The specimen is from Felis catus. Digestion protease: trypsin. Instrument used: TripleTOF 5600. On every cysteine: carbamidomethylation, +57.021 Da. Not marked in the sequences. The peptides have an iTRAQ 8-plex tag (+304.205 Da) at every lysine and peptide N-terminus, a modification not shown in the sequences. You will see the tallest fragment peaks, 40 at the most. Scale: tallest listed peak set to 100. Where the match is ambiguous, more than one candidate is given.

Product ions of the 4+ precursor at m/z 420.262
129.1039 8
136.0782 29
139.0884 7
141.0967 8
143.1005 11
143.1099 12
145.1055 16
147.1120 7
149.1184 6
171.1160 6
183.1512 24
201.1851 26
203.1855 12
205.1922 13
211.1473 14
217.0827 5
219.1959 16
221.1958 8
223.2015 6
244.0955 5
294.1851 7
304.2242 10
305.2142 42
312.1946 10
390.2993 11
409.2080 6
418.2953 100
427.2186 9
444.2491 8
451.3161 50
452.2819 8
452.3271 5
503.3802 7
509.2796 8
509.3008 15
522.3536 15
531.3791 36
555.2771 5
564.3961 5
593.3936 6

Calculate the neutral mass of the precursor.
1677.019 Da, from (m/z − 1.00728) × 4.

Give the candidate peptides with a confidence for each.
1. LLPLTDQAAK 99%

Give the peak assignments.
b1 at 418.2953 | y1 at 451.3161 | whole tag at 305.2142 | b2 at 531.3791 | y2 at 522.3536 | a1 at 390.2993 | int PLTD at 427.2186 | a2 at 503.3802 | y3 at 593.3936 | int PLTDQ at 555.2771

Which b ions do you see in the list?
b1 and b2.